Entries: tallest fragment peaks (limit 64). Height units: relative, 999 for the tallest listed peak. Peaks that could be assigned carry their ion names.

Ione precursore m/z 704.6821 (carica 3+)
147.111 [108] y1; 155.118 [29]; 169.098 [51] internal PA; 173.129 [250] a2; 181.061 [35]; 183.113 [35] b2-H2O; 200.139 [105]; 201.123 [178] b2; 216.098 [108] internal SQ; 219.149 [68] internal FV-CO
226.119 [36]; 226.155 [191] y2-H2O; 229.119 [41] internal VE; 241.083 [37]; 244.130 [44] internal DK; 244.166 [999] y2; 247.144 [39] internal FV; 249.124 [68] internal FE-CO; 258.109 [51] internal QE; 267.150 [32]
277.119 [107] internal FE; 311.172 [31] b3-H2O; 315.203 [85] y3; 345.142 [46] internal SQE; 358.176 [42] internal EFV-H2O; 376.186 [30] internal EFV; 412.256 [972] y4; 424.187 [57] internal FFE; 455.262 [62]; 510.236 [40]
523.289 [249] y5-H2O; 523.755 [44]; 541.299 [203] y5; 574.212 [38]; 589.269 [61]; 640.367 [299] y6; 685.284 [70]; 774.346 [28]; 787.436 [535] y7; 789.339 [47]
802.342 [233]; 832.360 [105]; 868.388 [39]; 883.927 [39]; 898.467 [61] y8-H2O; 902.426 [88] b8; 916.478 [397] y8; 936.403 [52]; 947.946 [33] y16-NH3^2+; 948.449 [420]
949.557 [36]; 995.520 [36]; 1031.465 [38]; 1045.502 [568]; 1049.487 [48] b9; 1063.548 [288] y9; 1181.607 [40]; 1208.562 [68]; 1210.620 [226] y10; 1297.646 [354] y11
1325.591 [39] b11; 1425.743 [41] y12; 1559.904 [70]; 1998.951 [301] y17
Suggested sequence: ISQENDKSFFEFVEPAPK
Confidence: 0.99
Modified residues: none | Formula: C97H142N22O31 | Theoretical neutral mass: 2111.0211 Da | Precursor error: +1.6 ppm | Share of listed intensity explained: 74% | Backbone bonds with an ion: 14 of 17 | Residues whose order the peaks leave open: Q3-D6

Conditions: Digestion protease: trypsin. Analysis was carried out on Q Exactive.